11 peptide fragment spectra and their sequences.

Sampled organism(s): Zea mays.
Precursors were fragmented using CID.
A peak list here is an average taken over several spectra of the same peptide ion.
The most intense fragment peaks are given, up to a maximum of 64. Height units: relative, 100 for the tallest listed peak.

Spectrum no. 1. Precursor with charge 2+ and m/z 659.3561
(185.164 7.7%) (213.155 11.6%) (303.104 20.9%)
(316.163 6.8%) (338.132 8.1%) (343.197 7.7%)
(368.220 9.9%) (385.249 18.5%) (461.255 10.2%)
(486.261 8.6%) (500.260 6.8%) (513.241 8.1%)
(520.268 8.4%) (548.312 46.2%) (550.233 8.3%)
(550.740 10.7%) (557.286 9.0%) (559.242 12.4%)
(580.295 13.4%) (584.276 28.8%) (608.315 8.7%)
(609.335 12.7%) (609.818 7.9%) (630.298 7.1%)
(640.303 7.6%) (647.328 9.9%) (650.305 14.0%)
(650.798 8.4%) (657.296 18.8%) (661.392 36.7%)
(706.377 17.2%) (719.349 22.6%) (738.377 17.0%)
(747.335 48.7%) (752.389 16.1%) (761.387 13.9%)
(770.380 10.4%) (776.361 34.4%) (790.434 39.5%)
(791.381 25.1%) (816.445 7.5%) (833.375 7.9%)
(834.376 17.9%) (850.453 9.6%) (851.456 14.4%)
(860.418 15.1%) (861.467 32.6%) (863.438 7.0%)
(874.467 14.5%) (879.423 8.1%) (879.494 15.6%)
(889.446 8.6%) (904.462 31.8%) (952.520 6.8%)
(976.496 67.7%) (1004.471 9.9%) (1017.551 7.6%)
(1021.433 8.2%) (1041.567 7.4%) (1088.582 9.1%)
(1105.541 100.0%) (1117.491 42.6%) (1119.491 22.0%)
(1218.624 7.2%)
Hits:
#1 VIEDAELYPIR, 99%
Fragment ions: 385.249 (y3), 548.312 (y4), 661.392 (y5), 790.434 (y6), 861.467 (y7), 976.496 (y8), 1105.541 (y9), 1218.624 (y10), 609.818 (y10++), 213.155 (b2), 657.296 (b6), 770.380 (b7), 368.220 (y3-NH3), 185.164 (a2)

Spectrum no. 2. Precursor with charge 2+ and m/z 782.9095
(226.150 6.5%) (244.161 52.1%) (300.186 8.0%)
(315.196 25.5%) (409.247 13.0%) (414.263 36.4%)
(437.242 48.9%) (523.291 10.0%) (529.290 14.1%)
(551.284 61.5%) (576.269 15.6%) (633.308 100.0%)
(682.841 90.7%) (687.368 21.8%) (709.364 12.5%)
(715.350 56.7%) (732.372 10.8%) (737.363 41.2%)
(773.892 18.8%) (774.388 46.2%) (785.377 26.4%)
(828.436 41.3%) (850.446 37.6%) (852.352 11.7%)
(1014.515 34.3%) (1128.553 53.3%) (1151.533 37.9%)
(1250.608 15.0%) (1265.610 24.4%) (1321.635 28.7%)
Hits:
#1 TVVHNWLGEDVAPK, 99%
Fragment ions: 244.161 (y2), 315.196 (y3), 414.263 (y4), 529.290 (y5), 715.350 (y7), 828.436 (y8), 1014.515 (y9), 1128.553 (y10), 1265.610 (y11), 633.308 (y11++), 682.841 (y12++), 732.372 (y13++), 300.186 (b3), 437.242 (b4), 551.284 (b5), 737.363 (b6), 850.446 (b7), 1151.533 (b10), 576.269 (b10++), 1250.608 (b11), 1321.635 (b12), 226.150 (y2-H2O), 409.247 (a4), 523.291 (a5), 709.364 (a6), 773.892 (prec-H2O++), 774.388 (prec-NH3++)

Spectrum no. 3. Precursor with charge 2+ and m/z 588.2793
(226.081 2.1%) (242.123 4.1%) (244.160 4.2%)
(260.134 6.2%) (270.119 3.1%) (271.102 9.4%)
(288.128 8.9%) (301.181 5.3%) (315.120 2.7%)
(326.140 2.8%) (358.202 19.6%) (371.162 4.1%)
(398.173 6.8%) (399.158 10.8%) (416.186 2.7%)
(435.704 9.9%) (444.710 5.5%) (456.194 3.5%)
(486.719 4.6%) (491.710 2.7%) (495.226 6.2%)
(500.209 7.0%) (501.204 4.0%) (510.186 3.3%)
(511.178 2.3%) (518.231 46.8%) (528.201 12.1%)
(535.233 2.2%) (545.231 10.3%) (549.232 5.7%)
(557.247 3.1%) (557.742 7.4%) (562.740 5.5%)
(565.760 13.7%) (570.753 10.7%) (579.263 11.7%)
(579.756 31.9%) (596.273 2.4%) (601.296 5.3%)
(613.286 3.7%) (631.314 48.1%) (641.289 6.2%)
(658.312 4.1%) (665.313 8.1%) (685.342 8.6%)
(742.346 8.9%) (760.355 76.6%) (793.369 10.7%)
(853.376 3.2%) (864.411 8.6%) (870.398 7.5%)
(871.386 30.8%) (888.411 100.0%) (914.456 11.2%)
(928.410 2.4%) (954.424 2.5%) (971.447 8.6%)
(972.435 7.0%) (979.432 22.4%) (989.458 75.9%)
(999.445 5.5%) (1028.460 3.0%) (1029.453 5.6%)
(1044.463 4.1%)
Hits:
#1 WTQELC(+57.02)GGPK, 99%
Fragment ions: 244.160 (y2), 301.181 (y3), 358.202 (y4), 518.231 (y5), 631.314 (y6), 760.355 (y7), 888.411 (y8), 444.710 (y8++), 989.458 (y9), 495.226 (y9++), 288.128 (b2), 416.186 (b3), 545.231 (b4), 658.312 (b5), 501.204 (y5-NH3), 742.346 (y7-H2O), 870.398 (y8-H2O), 871.386 (y8-NH3), 435.704 (y8-H2O++), 971.447 (y9-H2O), 972.435 (y9-NH3), 486.719 (y9-NH3++), 270.119 (b2-H2O), 398.173 (b3-H2O), 399.158 (b3-NH3), 528.201 (b4-NH3), 641.289 (b5-NH3), 260.134 (a2), 579.263 (prec-H2O++), 579.756 (prec-NH3++)

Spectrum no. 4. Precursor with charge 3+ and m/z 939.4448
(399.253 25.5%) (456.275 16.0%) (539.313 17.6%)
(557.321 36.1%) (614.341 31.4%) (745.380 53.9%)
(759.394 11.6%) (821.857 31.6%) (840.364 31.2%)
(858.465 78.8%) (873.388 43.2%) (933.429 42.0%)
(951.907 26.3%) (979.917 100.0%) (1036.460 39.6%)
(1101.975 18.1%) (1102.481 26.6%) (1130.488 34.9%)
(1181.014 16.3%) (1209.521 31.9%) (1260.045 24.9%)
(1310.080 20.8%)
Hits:
#1 VVVTGTGMIGC(+57.02)VPAELAMHSVDGEC(+57.02)AR, 90%
Fragment ions: 821.857 (y15++), 979.917 (y18++), 1036.460 (y19++), 1101.975 (y20++), 1130.488 (y21++), 1181.014 (y22++), 1209.521 (y23++), 1260.045 (y24++), 840.364 (y24+++), 873.388 (y25+++), 399.253 (b4), 456.275 (b5), 557.321 (b6), 614.341 (b7), 745.380 (b8), 858.465 (b9), 539.313 (b6-H2O), 933.429 (prec-H2O+++), 1102.481 (y20++ isotope)

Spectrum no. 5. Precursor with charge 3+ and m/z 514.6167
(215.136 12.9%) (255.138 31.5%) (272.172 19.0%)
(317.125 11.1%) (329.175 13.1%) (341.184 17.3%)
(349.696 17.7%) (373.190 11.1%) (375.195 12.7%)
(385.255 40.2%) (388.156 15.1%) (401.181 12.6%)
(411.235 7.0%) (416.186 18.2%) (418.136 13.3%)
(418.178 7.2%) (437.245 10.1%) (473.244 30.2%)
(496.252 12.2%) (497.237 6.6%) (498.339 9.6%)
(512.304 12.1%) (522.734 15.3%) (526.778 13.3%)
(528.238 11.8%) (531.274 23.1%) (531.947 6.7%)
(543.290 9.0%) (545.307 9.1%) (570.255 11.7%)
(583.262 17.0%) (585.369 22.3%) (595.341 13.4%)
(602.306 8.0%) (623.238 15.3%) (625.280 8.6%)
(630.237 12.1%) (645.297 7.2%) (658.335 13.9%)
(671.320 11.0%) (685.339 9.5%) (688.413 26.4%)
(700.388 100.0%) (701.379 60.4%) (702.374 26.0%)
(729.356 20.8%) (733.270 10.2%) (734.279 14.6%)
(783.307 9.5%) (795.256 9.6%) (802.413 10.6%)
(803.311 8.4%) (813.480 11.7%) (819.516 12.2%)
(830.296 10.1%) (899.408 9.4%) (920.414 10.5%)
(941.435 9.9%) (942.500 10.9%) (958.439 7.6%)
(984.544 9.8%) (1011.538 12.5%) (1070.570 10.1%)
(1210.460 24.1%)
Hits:
#1 VLVC(+57.02)GAELDSLLPR, 99%
Fragment ions: 272.172 (y2), 385.255 (y3), 498.339 (y4), 585.369 (y5), 700.388 (y6), 813.480 (y7), 1070.570 (y10), 729.356 (b7), 317.125 (internal VC(+57.02)G), 373.190 (internal LVC(+57.02)), 418.136 (internal C(+57.02)GAE), 701.379 (y6 isotope), 702.374 (y6 2nd isotope)

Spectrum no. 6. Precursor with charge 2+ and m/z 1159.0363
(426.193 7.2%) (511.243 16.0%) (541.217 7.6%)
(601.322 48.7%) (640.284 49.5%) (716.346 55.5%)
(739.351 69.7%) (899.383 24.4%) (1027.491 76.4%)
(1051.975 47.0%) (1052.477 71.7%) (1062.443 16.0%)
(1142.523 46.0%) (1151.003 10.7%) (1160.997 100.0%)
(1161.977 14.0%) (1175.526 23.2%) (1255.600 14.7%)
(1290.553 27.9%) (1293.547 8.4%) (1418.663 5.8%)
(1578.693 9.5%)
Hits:
#1 VDPQAEVC(+57.02)YLDPDVDPESIR, 99%
Fragment ions: 601.322 (y5), 716.346 (y6), 1027.491 (y9), 1142.523 (y10), 1255.600 (y11), 1418.663 (y12), 1578.693 (y13), 1051.975 (y18++), 511.243 (b5), 640.284 (b6), 739.351 (b7), 899.383 (b8), 1062.443 (b9), 1175.526 (b10), 1290.553 (b11), 426.193 (internal PQAE), 1052.477 (y18++ isotope)

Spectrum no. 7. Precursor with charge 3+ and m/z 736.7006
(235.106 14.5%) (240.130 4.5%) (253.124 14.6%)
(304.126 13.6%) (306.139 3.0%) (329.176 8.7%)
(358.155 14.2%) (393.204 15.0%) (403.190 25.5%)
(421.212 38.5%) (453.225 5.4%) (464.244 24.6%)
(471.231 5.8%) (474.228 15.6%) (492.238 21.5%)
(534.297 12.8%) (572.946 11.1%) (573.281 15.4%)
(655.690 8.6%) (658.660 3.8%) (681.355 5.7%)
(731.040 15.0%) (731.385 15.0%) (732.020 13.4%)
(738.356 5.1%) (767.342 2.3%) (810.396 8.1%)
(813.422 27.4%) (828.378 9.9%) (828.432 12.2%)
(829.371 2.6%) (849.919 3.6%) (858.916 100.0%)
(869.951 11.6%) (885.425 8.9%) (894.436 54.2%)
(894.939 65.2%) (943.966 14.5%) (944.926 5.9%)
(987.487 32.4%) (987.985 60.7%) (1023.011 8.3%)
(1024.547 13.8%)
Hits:
#1 YASVAPGSGADHAPVFFIPAPH, 99%
Fragment ions: 253.124 (y2), 534.297 (y5), 681.355 (y6), 828.432 (y7), 464.244 (y8++), 1024.547 (y9), 738.356 (y14++), 810.396 (y16++), 858.916 (y17++), 943.966 (y19++), 987.487 (y20++), 658.660 (y20+++), 1023.011 (y21++), 235.106 (b2), 421.212 (b4), 492.238 (b5), 894.436 (b18++), 849.919 (y17-H2O++), 304.126 (b3-H2O), 403.190 (b4-H2O), 474.228 (b5-H2O), 885.425 (b18-H2O++), 393.204 (a4), 329.176 (internal ASVA), 894.939 (b18++ isotope), 987.985 (y20++ isotope)

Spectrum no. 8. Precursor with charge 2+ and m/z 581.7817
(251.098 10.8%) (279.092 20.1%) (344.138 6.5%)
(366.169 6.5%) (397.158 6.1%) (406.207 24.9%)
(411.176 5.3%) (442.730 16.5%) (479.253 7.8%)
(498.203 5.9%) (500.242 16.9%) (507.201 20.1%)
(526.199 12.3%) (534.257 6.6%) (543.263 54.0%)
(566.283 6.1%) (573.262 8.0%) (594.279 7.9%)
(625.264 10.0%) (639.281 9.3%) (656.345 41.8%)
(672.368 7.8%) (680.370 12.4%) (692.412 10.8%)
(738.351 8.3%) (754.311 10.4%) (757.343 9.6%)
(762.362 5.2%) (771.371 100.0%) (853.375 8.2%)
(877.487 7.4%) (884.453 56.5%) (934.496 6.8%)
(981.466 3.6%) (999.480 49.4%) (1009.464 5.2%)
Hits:
#1 YDIDIHC(+57.02)VK, 99%
Fragment ions: 406.207 (y3), 543.263 (y4), 656.345 (y5), 771.371 (y6), 884.453 (y7), 442.730 (y7++), 999.480 (y8), 500.242 (y8++), 279.092 (b2), 507.201 (b4), 757.343 (b6), 981.466 (y8-H2O), 251.098 (a2), 573.262 (prec-NH3++), 344.138 (internal DID), 366.169 (internal DIH), 397.158 (internal HC(+57.02)V), 411.176 (internal IHC(+57.02)), 479.253 (internal IDIH), 526.199 (internal DIHC(+57.02))

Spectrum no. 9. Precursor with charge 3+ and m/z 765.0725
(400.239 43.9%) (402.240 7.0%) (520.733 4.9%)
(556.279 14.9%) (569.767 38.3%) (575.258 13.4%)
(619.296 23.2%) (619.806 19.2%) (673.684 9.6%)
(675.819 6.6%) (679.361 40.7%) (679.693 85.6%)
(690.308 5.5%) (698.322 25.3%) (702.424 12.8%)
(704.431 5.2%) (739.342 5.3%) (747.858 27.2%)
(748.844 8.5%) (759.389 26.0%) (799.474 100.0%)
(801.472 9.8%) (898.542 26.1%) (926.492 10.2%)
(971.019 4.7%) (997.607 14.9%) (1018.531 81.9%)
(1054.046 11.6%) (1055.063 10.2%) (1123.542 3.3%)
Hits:
#1 WAPSGTHFHQFVVPPIIGFR, 90%
Fragment ions: 702.424 (y6), 799.474 (y7), 400.239 (y7++), 898.542 (y8), 997.607 (y9), 926.492 (y16++), 1018.531 (y18++), 679.361 (y18+++), 1054.046 (y19++), 575.258 (b10++), 698.322 (b12++), 747.858 (b13++), 739.342 (b13-NH3++), 759.389 (prec-NH3+++), 679.693 (y18+++ isotope)

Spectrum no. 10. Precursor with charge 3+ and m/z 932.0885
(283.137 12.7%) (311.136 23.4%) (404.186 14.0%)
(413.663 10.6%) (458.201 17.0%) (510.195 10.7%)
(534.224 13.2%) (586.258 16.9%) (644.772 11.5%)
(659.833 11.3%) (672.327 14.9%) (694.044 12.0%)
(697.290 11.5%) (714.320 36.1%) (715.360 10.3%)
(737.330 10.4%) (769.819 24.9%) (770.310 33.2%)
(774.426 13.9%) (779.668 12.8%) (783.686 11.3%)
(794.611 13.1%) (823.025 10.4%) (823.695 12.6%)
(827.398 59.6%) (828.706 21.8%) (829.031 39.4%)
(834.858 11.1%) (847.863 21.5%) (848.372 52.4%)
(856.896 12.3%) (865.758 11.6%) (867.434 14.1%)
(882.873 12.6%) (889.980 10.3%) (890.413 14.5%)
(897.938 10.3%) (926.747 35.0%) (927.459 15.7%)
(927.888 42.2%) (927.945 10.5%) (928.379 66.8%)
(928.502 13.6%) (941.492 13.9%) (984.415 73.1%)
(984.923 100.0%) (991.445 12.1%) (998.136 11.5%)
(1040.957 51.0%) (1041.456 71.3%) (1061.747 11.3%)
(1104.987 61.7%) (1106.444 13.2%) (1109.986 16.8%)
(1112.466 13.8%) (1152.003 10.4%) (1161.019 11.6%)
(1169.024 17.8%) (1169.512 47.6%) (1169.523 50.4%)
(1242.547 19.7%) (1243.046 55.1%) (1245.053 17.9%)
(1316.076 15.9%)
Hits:
#1 YFFQQLIC(+57.02)GVSYC(+57.02)HFMQIC(+57.02)HR, 99%
Fragment ions: 991.445 (y7), 644.772 (y9++), 769.819 (y11++), 847.863 (y13++), 927.888 (y14++), 984.415 (y15++), 1040.957 (y16++), 1104.987 (y17++), 1169.024 (y18++), 1242.547 (y19++), 828.706 (y19+++), 1316.076 (y20++), 311.136 (b2), 458.201 (b3), 586.258 (b4), 714.320 (b5), 827.398 (b6), 1041.456 (b16++), 697.290 (b5-NH3), 283.137 (a2), 404.186 (internal FQQ), 510.195 (internal VSYC(+57.02)), 770.310 (y11++ isotope), 829.031 (y19+++ isotope), 928.379 (y14++ isotope), 984.923 (y15++ isotope), 1169.512 (y18++ isotope), 1243.046 (y19++ isotope)

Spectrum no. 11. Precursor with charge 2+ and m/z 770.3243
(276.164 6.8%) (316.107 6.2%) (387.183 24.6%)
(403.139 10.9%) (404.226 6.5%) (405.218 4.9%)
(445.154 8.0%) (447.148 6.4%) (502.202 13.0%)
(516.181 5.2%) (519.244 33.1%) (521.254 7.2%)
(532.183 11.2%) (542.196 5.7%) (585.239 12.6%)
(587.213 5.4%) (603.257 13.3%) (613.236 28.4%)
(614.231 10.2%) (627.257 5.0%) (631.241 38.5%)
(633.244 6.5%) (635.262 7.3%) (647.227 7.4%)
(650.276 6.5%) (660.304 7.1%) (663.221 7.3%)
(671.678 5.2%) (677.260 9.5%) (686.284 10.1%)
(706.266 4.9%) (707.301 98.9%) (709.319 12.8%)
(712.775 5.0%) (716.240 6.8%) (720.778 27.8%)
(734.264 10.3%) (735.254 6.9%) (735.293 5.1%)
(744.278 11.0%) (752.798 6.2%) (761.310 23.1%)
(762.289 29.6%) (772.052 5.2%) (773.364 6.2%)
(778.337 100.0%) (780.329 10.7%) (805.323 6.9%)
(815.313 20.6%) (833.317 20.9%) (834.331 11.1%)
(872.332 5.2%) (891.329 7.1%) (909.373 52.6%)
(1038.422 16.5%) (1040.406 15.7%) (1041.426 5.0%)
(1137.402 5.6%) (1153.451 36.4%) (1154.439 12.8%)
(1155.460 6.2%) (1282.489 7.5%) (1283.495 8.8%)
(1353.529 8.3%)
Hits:
#1 VSAEDEMAGMDQTR, 99%
Fragment ions: 276.164 (y2), 404.226 (y3), 519.244 (y4), 650.276 (y5), 707.301 (y6), 778.337 (y7), 909.373 (y8), 1038.422 (y9), 1153.451 (y10), 1282.489 (y11), 1353.529 (y12), 677.260 (y12++), 720.778 (y13++), 387.183 (b4), 502.202 (b5), 631.241 (b6), 762.289 (b7), 833.317 (b8), 633.244 (y5-NH3), 613.236 (b6-H2O), 744.278 (b7-H2O), 815.313 (b8-H2O), 872.332 (b9-H2O), 603.257 (a6), 805.323 (a8), 761.310 (prec-H2O++), 316.107 (internal AED), 403.139 (internal SAED), 445.154 (internal AEDE), 447.148 (internal DEMA), 614.231 (b6-H2O isotope), 834.331 (b8 isotope), 1154.439 (y10 isotope), 1155.460 (y10 2nd isotope), 1283.495 (y11 isotope)